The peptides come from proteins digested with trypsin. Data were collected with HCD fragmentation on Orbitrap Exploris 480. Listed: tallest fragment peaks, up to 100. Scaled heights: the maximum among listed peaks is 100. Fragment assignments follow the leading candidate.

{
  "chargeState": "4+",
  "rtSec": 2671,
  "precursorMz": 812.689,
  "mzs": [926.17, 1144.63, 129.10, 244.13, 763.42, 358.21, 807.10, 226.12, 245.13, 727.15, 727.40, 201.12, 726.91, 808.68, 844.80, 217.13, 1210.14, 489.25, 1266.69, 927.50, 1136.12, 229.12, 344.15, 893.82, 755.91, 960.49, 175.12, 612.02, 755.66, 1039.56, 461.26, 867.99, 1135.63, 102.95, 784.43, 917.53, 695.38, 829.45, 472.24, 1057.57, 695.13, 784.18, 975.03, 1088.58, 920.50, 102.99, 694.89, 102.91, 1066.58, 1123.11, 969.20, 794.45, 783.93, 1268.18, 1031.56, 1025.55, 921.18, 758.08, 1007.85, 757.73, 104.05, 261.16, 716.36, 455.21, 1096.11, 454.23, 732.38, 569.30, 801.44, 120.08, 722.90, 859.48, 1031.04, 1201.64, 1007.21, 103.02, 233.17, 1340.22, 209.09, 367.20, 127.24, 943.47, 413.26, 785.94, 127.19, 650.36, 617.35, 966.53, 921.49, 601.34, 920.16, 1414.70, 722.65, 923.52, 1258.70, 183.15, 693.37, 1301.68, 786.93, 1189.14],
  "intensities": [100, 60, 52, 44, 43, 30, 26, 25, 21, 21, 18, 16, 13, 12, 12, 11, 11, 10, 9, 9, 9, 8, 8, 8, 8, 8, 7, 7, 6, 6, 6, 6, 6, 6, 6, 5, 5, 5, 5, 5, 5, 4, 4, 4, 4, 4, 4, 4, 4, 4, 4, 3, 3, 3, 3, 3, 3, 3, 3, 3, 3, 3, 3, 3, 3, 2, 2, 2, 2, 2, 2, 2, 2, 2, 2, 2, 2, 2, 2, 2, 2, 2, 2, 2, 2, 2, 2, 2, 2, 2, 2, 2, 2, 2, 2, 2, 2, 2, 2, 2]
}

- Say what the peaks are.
  y1 +R 175.12; y15++ 794.45; y16++ +F 867.99; y17++ +V 917.53; y17+++ 612.02; y18++ +D 975.03; y18+++ 650.36; y19++ +E 1039.56; y19+++ 693.37; y20++ +I 1096.11; y21++ +P 1144.63; y21+++ 763.42; y22++ +M 1210.14; y22+++ 807.10; y23++ +L 1266.69; y23+++ 844.80; y24++ +F 1340.22; y24+++ 893.82; y25+++ +P 926.17; y26++++ +K 726.91; y27+++ +D 1007.21; y27++++ 755.66; y28++++ +I 783.93; b2 +DI 229.12; b3 +D 344.15; b4 +K 472.24; b5 +P 569.30; b6 +F 716.36; b7 +L 829.45; b8 +M 960.49; b12 1414.70; y15-NH3++ 785.94; y16-NH3++ 859.48; y18-NH3++ 966.53; y19-NH3++ 1031.04; y21-H2O++ 1135.63; y21-NH3++ 1136.12; y22-NH3++ 1201.64; b4-H2O 454.23; b4-NH3 455.21; b8-NH3 943.47; a2 201.12; internal PF-CO 217.13; internal FL-CO 233.17; internal DK 244.13; internal PF 245.13; internal FL 261.16; internal PFL 358.21; internal PFLM 489.25; imm. M 104.05; imm. F 120.08; y26++++ iso1 727.15; y26++++ iso2 727.40; y27++++ iso1 755.91; y28++++ iso1 784.18; y28++++ iso2 784.43

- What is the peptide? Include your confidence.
  DIDKPFLMPIEDVFSITGRGTVVTGRVER
Confidence in the match: 99%